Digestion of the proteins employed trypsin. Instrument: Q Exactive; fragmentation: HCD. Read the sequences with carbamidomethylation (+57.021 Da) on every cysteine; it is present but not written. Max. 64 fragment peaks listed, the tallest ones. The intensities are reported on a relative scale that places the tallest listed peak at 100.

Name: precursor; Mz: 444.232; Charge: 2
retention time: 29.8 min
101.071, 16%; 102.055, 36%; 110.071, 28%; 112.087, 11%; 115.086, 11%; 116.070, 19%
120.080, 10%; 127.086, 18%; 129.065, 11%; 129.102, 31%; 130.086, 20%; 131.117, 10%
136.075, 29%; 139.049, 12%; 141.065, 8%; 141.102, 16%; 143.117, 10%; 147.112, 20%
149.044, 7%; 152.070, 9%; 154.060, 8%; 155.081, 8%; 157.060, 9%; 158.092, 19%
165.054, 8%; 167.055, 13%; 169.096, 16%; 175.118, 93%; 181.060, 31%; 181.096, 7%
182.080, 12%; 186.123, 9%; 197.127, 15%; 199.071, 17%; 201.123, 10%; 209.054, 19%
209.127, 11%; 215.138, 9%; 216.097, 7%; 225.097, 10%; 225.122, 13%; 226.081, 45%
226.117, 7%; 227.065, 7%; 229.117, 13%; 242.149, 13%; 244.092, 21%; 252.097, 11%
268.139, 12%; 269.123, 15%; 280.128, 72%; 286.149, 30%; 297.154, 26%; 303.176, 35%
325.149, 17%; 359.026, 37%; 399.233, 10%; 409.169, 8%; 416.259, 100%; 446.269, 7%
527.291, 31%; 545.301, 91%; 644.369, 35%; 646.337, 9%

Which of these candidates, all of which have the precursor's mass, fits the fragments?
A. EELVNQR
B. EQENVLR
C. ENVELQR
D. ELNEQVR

Answer: C (ENVELQR).

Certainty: 0.99
Fragment matches: 416.26: y3 | 175.12: y1 | 545.30: y4 | 226.08: b2-18 | 102.06: a1 | 644.37: y5 | 303.18: y2 | 527.29: y4-18 | 286.15: y2-17 | 244.09: b2 | 158.09: y1-17 | 325.15: b3-18 | 101.07: immonium Q | 242.15: int. LQ | 229.12: int. VE | 112.09: immonium R-17 | 399.23: y3-17 | 201.12: int. VE-28 | 227.07: b2-17 | 216.10: a2